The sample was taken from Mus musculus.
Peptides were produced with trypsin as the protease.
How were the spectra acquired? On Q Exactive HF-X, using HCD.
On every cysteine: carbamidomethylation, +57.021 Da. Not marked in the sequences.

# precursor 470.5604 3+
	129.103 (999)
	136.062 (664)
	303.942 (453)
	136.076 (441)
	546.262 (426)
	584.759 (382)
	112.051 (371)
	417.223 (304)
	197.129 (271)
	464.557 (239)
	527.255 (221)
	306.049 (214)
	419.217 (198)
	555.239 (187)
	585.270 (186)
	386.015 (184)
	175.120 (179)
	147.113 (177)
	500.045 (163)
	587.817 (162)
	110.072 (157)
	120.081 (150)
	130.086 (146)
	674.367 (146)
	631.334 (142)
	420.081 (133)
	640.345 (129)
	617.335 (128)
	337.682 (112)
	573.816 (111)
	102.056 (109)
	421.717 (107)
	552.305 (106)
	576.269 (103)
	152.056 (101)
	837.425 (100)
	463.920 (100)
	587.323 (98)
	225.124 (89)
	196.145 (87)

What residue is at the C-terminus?
Residue: arginine (R).

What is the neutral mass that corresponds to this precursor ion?
1408.659 Da, i.e. (m/z − 1.00728) × 3.

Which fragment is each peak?
175.120 is y1 | 417.223 is y4 | 546.262 is y5 | 674.367 is y6 | 337.682 is y6^2+ | 837.425 is y7 | 419.217 is y7^2+ | 527.255 is y9^2+ | 225.124 is b2-NH3 | 555.239 is b5-H2O | 464.557 is precursor-H2O^3+ | 102.056 is imm. E | 136.076 is imm. Y

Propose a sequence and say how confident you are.
QLDSEYKEGGQR
Conf.: confident
Close rivals: none in contention